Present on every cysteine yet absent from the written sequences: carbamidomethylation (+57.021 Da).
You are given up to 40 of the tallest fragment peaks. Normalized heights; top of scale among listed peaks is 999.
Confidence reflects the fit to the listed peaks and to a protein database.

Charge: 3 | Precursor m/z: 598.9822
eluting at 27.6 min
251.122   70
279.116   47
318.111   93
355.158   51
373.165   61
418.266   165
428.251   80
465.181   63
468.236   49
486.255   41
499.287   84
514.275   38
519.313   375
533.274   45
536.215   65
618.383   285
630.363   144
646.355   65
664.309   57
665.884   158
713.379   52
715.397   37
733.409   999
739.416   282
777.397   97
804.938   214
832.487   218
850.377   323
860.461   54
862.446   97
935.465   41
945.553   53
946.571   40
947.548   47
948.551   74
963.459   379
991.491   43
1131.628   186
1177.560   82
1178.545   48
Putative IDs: {"ADMFAKGELVDVTGITK": "almost certain"}
Mass error: +0.8 ppm
Share of listed intensity explained: 80%
Taxon: Myxococcus xanthus
Residues whose order the peaks leave open: G7-E8, G14-K17
Peak labels:
418.266 → y4
519.313 → y5
618.383 → y6
733.409 → y7
945.553 → y9
1131.628 → y11
630.363 → y12++
665.884 → y13++
739.416 → y14++
804.938 → y15++
862.446 → y16++
318.111 → b3
465.181 → b4
536.215 → b5
664.309 → b6
850.377 → b8
963.459 → b9
1177.560 → b11
715.397 → y7-H2O
935.465 → a9
251.122 → int(MF-CO)
279.116 → int(MF)
428.251 → int(KGEL)

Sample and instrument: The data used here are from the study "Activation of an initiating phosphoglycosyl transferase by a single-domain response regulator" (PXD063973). The analysed material came from Myxococcus xanthus DK 1622. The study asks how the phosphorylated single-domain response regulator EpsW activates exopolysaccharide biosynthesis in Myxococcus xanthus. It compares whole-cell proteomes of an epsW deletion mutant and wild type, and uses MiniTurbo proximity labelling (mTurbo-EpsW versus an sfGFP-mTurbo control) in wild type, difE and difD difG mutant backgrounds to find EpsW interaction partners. Experimental condition: strain: DK1622 background; material: cells. Protease for the digest: trypsin. Which instrument and fragmentation? Orbitrap Exploris 480 and HCD.